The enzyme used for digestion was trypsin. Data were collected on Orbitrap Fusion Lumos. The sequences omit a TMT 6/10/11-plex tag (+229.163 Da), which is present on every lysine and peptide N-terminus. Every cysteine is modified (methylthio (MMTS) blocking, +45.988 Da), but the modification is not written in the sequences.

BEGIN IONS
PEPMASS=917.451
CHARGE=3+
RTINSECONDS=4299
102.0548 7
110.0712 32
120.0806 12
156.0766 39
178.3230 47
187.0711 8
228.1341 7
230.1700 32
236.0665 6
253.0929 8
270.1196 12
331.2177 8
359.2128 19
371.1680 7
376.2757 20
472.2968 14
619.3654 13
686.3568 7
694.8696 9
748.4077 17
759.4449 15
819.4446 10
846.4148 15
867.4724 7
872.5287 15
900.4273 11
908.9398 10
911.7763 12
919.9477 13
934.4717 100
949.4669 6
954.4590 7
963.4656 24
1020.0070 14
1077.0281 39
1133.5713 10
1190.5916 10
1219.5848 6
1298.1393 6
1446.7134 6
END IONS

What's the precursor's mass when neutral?
2749.331 Da, i.e. (m/z − 1.00728) × 3.

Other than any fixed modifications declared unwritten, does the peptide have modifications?
No, none.

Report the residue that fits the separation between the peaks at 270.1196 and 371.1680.
They sit 101.0484 apart, and that matches threonine (T) (residue mass 101.0477).

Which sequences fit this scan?
ELFEADPERFNNFSLNLNTNH
Conf.: 0.99

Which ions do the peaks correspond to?
934.4717 is b6, 156.0766 is y1, 1077.0281 is b16++, 230.1700 is whole tag, 110.0712 is Imm-H, 963.4656 is b14++, 359.2128 is b1, 748.4077 is b4, 846.4148 is b12++, 472.2968 is b2, 1020.0070 is b15++, 619.3654 is b3, 919.9477 is b13++, 120.0806 is Imm-F, 270.1196 is y2, 911.7763 is prec-NH3+++, 900.4273 is y15-NH3++, 1133.5713 is b17++, 908.9398 is y15++, 1190.5916 is b18++, 819.4446 is b5, 253.0929 is y2-NH3, 187.0711 is internal AD, 331.2177 is a1, 371.1680 is y3, 102.0548 is Imm-E, 954.4590 is b14-H2O++, 228.1341 is internal LN, 1446.7134 is b10-NH3, 1298.1393 is b20++

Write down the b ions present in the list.
b1, b2, b3, b4, b5, b6, b12, b13, b14, b15, b16, b17, b18 and b20.

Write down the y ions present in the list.
y1, y2, y3 and y15.

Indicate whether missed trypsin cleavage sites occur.
Missed sites: 1, after R9.

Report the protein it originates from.
Glucose-6-phosphate isomerase (Gpi, P06745), residues 28 to 48; number of other genes with the same peptide: 1.